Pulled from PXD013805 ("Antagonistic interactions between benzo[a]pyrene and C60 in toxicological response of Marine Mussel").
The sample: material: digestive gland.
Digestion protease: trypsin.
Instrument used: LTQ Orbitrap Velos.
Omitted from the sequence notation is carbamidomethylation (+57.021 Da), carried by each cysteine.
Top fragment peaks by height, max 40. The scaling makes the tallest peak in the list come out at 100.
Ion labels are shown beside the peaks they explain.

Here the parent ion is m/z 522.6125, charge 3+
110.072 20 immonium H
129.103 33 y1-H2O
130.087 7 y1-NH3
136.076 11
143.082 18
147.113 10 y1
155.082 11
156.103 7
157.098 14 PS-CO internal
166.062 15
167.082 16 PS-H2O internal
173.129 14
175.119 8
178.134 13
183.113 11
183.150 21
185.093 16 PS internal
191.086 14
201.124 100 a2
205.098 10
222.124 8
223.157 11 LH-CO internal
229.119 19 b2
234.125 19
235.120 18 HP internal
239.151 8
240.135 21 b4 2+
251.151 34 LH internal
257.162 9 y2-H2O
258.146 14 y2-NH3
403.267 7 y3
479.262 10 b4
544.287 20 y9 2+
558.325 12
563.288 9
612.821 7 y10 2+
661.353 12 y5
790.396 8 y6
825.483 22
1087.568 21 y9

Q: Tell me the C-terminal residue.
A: K (lysine).

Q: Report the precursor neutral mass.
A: 1564.816 Da, which is the difference m/z − 1.00728 multiplied by 3.

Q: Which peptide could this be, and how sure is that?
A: DLLHPSLEEEKQK [near certain, 99%]

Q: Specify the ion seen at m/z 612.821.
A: m/z 612.821 is identified as y10 2+, representing the last 10 residues (HPSLEEEKQK), charge 2+.